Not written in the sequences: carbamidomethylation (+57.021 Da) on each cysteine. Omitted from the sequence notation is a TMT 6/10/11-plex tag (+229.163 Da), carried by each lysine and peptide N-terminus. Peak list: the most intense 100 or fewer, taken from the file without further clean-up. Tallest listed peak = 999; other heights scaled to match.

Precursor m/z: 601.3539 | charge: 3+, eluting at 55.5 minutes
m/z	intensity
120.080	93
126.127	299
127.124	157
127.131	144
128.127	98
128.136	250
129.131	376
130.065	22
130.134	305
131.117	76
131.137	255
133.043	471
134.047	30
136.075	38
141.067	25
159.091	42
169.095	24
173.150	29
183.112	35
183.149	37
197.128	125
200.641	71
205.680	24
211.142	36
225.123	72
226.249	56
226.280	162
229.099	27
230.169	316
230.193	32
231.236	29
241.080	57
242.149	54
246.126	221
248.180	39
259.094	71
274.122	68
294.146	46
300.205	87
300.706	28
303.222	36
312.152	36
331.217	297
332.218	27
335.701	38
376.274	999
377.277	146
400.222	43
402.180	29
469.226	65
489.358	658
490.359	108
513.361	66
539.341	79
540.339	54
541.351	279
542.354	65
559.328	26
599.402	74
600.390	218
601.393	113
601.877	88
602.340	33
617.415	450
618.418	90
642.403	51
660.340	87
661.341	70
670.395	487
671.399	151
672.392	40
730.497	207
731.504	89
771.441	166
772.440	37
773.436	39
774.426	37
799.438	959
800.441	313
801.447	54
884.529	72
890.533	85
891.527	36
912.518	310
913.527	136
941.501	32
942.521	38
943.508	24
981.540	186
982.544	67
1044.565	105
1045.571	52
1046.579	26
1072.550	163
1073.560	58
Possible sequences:
* TPLEELCLQIK [0.99]
Modifications: only the fixed ones; Chemical formula: C75[13C]8H142N16[15N]2O23S; Precursor mass error: -1.5 ppm; Explained intensity: 78%; Cleavages seen: 9 of 10; Organism: Homo sapiens; Stretches of unproven order: P2-L3
Ions assigned: 126.127 -> reporter; 127.124 -> reporter; 127.131 -> reporter; 128.127 -> reporter; 128.136 -> reporter; 129.131 -> reporter; 130.134 -> reporter; 131.137 -> reporter; 133.043 -> Imm-C(cam); 134.047 -> Imm-C(cam) 13C; 183.149 -> internal PL-CO; 211.142 -> internal PL; 230.169 -> intact tag; 241.080 -> internal EE-H2O; 242.149 -> internal LQ; 246.126 -> internal LC-CO; 259.094 -> internal EE; 274.122 -> internal LC; 303.222 -> a1; 331.217 -> b1; 332.218 -> b1 13C; 376.274 -> y1; 377.277 -> y1 13C; 402.180 -> internal CLQ; 469.226 -> internal PLEE; 489.358 -> y2; 490.359 -> y2 13C; 513.361 -> a3; 541.351 -> b3; 542.354 -> b3 13C; 599.402 -> y3-H2O; 617.415 -> y3; 618.418 -> y3 13C; 642.403 -> a4; 670.395 -> b4; 671.399 -> b4 13C; 730.497 -> y4; 731.504 -> y4 13C; 771.441 -> a5; 772.440 -> a5 13C; 799.438 -> b5; 800.441 -> b5 13C; 801.447 -> b5 13C2; 884.529 -> a6; 890.533 -> y5; 912.518 -> b6; 913.527 -> b6 13C; 1072.550 -> b7; 1073.560 -> b7 13C

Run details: Sample from Homo sapiens. Recorded for this sample: strain: SaOS-2; material: osteosarcoma cells; tmt mix: MST4 overexpression and empty vector control, three replicates each. The peptides result from digestion with trypsin. Fragment spectra were generated by HCD and measured on Orbitrap Fusion.